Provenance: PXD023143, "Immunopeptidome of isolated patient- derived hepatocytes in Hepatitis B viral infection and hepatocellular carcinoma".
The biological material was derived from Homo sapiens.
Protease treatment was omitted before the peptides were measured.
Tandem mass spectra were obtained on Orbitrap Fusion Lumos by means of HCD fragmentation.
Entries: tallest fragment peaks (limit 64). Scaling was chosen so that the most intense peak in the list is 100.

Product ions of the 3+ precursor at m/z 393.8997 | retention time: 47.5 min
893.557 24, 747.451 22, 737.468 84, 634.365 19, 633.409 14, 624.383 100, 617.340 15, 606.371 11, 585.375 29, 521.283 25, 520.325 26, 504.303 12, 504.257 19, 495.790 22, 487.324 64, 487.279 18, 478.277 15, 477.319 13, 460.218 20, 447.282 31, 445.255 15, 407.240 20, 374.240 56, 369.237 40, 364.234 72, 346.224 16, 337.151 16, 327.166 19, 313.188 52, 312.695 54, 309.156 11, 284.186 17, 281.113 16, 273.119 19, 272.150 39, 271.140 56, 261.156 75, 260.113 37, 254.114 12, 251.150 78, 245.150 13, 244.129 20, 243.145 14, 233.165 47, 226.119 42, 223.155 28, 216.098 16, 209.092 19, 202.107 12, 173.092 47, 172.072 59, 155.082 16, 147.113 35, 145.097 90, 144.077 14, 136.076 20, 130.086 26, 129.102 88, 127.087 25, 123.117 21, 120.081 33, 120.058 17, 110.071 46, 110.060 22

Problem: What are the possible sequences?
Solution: ATNGVIHIINK
Reliability: 99%

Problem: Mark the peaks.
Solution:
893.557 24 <y8>, 747.451 22 <none>, 737.468 84 <y6>, 634.365 19 <none>, 633.409 14 <none>, 624.383 100 <y5>, 617.340 15 <none>, 606.371 11 <none>, 585.375 29 <none>, 521.283 25 <none>, 520.325 26 <none>, 504.303 12 <y9^2>, 504.257 19 <none>, 495.790 22 <y9-NH3^2>, 487.324 64 <y4>, 487.279 18 <none>, 478.277 15 <HIIN internal>, 477.319 13 <IHII internal>, 460.218 20 <none>, 447.282 31 <y8^2>, 445.255 15 <none>, 407.240 20 <GVIH internal>, 374.240 56 <y3>, 369.237 40 <y6^2>, 364.234 72 <IHI internal>, 346.224 16 <none>, 337.151 16 <none>, 327.166 19 <none>, 313.188 52 <none>, 312.695 54 <y5^2>, 309.156 11 <none>, 284.186 17 <none>, 281.113 16 <none>, 273.119 19 <TNG internal>, 272.150 39 <none>, 271.140 56 <NGV internal>, 261.156 75 <y2>, 260.113 37 <none>, 254.114 12 <none>, 251.150 78 <IH internal>, 245.150 13 <none>, 244.129 20 <y2-NH3>, 243.145 14 <y2-H2O>, 233.165 47 <none>, 226.119 42 <none>, 223.155 28 <IH-CO internal>, 216.098 16 <TN internal>, 209.092 19 <none>, 202.107 12 <none>, 173.092 47 <b2>, 172.072 59 <NG internal>, 155.082 16 <b2-H2O>, 147.113 35 <y1>, 145.097 90 <a2>, 144.077 14 <NG-CO internal>, 136.076 20 <none>, 130.086 26 <y1-NH3>, 129.102 88 <y1-H2O>, 127.087 25 <none>, 123.117 21 <none>, 120.081 33 <none>, 120.058 17 <none>, 110.071 46 <imm. H>, 110.060 22 <none>